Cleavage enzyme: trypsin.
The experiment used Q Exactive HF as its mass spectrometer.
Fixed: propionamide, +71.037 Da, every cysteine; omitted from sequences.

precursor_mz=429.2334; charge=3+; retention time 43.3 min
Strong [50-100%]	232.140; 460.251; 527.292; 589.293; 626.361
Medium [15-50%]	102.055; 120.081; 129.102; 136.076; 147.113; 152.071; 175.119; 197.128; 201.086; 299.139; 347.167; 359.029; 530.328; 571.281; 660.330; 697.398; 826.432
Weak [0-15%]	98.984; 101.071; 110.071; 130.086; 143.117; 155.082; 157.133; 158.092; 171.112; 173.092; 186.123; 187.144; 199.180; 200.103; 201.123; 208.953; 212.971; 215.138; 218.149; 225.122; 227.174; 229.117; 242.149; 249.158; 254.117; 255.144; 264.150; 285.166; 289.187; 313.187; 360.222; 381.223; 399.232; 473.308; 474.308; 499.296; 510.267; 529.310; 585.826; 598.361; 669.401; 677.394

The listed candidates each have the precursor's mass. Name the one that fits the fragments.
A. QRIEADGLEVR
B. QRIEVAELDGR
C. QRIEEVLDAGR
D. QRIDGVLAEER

Candidate B.

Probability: 99%
Labelled peaks: 101.071 (a1+), 102.055 (Imm-E), 143.117 (int. VA-CO), 158.092 (y1-NH3+), 171.112 (int. VA), 173.092 (int. AE-CO), 175.119 (y1+), 201.086 (int. AE), 201.123 (int. EV-CO), 229.117 (int. EV), 232.140 (y2+), 255.144 (b4-H2O++), 264.150 (b4++), 285.166 (b2+), 347.167 (y3+), 381.223 (b3-NH3+), 399.232 (int. RIE), 460.251 (y4+), 499.296 (a4+), 510.267 (b4-NH3+), 527.292 (b4+), 571.281 (y5-H2O+), 589.293 (y5+), 626.361 (b5+), 660.330 (y6+), 669.401 (a6+), 697.398 (b6+)